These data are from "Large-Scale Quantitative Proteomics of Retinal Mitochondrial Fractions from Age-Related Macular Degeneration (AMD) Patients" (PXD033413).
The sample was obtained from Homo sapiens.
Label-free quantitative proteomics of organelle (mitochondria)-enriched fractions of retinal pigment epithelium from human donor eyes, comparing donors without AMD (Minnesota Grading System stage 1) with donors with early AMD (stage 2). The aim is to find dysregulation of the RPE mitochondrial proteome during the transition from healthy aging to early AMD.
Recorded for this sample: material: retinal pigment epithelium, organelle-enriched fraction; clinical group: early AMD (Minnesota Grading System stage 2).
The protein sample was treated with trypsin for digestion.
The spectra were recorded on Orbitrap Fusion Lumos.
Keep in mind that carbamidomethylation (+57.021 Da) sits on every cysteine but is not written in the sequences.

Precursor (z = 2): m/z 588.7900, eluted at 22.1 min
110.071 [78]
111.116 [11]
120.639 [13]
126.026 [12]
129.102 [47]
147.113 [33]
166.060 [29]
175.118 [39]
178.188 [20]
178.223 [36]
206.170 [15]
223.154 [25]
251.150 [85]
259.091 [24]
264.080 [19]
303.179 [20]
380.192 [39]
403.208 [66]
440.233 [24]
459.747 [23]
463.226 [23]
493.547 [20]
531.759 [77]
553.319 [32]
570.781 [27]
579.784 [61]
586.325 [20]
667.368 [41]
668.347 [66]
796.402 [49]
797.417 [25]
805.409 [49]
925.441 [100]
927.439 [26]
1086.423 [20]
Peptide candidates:
* EEIHDLHQR (99%)
Modifications: none | Molecular formula: C49H77N17O17 | Precursor error: -2.5 ppm | Cleavages seen: 7 of 8 | Protein match: Epoxide hydrolase 1 (EPHX1, P07099) | Protein's organism: Homo sapiens | Neutral mass: 1175.565 Da | Specificity: one end was not made by the enzyme | Order not fixed by the main ion series: none
Peak annotations:
- H immonium, 110.07
- y1, 175.12
- b2, 259.09
- y2, 303.18
- internal-EIH, 380.19
- y6²⁺, 403.21
- y3, 440.23
- y7²⁺, 459.75
- y4, 553.32
- precursor-H2O²⁺, 579.78
- y5, 668.35
- y6, 805.41